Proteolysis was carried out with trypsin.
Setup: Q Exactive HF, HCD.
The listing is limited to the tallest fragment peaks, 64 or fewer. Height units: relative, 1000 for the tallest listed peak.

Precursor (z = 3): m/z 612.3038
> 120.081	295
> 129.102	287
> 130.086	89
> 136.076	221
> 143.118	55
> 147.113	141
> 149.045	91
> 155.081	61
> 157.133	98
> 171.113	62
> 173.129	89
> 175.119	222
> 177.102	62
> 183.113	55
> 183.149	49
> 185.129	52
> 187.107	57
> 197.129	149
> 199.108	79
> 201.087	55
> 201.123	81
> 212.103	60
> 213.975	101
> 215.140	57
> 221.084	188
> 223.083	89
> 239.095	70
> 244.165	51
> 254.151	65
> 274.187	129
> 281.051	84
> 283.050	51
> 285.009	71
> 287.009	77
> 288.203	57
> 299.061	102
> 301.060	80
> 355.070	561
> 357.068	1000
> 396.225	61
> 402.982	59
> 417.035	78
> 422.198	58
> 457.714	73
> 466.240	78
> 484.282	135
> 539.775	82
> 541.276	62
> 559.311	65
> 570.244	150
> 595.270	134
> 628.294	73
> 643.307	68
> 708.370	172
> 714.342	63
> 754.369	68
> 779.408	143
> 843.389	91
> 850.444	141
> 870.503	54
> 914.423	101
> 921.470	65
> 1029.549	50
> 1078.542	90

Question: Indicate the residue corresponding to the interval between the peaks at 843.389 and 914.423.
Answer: The residue matching the gap of 71.034 is alanine (A), residue mass 71.037.

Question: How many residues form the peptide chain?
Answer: Residues: 17.

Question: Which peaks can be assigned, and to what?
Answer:
| m/z | ion |
|---|---|
| 175.119 | y1 +R |
| 466.240 | y3 +QY |
| 708.370 | y5 +LE |
| 779.408 | y6 +A |
| 850.444 | y7 +A |
| 921.470 | y8 +A |
| 643.307 | b6 |
| 714.342 | b7 +A |
| 843.389 | b8 +E |
| 422.198 | b8++ |
| 914.423 | b9 +A |
| 457.714 | b9++ |
| 183.113 | b2-NH3 |
| 136.076 | imm. Y |

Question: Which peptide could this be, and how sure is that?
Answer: KAEDAQAEAAAALEQYR - near certain

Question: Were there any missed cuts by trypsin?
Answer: No cut occurred after K1, so the count is 1.

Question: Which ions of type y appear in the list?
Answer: y1, y3, y5, y6, y7 and y8.

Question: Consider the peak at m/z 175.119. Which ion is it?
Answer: m/z 175.119 corresponds to y1, i.e. the last residue (R), charge 1+.

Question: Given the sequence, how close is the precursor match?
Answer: The m/z should be 612.3025 in theory, so the error is +2.1 ppm.